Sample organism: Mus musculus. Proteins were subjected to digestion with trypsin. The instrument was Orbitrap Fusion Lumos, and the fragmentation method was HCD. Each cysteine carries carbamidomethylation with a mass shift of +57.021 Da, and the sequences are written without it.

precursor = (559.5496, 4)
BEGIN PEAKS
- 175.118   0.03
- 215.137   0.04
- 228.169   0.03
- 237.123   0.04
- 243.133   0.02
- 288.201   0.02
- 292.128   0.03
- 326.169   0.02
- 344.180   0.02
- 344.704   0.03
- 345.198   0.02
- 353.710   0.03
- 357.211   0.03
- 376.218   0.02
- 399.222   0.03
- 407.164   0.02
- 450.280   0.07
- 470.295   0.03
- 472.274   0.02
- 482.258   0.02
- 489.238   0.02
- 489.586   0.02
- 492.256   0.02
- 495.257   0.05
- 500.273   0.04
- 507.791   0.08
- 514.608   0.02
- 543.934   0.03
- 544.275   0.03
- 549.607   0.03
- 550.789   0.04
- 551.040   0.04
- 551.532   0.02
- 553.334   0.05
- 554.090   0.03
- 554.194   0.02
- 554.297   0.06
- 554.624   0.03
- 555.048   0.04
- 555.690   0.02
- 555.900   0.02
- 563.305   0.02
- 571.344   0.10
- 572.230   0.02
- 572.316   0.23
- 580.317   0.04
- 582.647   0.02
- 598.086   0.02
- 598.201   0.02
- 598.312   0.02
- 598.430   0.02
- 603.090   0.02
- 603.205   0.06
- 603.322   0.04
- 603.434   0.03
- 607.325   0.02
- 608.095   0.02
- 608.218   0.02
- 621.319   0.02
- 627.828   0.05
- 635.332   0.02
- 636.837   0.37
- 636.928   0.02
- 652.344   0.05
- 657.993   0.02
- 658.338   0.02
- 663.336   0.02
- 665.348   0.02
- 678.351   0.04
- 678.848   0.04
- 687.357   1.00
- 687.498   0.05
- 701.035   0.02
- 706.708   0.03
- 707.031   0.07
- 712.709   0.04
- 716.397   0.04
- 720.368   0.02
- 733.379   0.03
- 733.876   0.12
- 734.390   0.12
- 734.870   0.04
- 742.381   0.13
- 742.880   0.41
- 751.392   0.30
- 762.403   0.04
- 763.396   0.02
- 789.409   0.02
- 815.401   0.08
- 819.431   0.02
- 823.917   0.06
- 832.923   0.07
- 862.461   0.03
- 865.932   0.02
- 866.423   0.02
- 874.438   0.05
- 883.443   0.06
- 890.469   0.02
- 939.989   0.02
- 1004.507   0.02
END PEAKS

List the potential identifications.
{"VKELTYQTEEDRK[GG]NVLR": "almost certain"}

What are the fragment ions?
175.118 y1 +R
288.201 y2 +L
450.280 y6^2
507.791 y7^2 +D
572.316 y8^2 +E
636.837 y9^2 +E
687.357 y10^2 +T
751.392 y11^2 +Q
832.923 y12^2 +Y
883.443 y13^2 +T
939.989 y14^2 +L
1004.507 y15^2 +E
712.709 y16^3 +K
228.169 b2 +VK
357.211 b3 +E
470.295 b4 +L
571.344 b5 +T
862.461 b7 +YQ
482.258 b8^2 +T
563.305 y8-18^2
627.828 y9-18^2
678.351 y10-18^2
678.848 y10-17^2
742.381 y11-18^2
742.880 y11-17^2
823.917 y12-18^2
874.438 y13-18^2
553.334 b5-18
716.397 b6-18
555.048 precursor-18^4
215.137 int. LT
243.133 int. EL
292.128 int. YQ
326.169 int. ELT-18
344.180 int. ELT
472.274 int. KELT

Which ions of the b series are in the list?
b2, b3, b4, b5, b7 and b8.

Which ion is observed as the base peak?
m/z 687.357 is labelled y10^2, which refers to the last 10 residues (TEEDRKNVLR), charge 2+.